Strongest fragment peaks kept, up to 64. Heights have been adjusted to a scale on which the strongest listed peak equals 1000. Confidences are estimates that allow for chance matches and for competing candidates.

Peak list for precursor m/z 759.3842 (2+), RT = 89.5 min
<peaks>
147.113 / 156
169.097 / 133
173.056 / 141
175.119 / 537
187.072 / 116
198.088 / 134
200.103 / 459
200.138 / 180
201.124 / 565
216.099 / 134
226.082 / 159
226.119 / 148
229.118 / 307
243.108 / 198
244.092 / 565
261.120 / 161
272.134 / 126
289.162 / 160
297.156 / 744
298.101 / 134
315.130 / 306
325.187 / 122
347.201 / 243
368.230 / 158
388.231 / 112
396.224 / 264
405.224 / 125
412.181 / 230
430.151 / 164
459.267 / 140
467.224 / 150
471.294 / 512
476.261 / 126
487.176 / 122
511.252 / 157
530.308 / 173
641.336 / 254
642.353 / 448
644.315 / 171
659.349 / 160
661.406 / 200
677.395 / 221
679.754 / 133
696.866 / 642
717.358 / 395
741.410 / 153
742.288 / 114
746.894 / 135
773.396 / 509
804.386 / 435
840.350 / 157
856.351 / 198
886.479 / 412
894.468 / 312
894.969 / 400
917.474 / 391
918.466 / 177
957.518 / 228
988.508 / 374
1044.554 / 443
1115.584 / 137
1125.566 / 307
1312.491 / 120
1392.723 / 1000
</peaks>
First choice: DLSSASAIMGNPQVK
How sure: almost certain
Lower-ranked matches: none
Matched intensity: 23%
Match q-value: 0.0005
Measured neutral mass: 1516.754 Da
Peak annotations: 147.11 = y1; 201.12 = a2; 229.12 = b2; 325.19 = int. PQV; 471.29 = y4; 642.35 = y6; 773.40 = y7; 886.48 = y8; 957.52 = y9; 1044.55 = y10; 1115.58 = y11

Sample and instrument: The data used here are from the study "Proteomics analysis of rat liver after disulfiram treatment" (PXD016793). The sample was taken from Rattus norvegicus. Conditions of this sample: strain: Sprague-Dawley; material: liver; treatment: disulfiram; dose: 100 mg/kg body weight; medium: standard diet; time: 12 weeks. The proteins had been digested by trypsin. The instrument in this experiment was Q Exactive; ions were fragmented by HCD.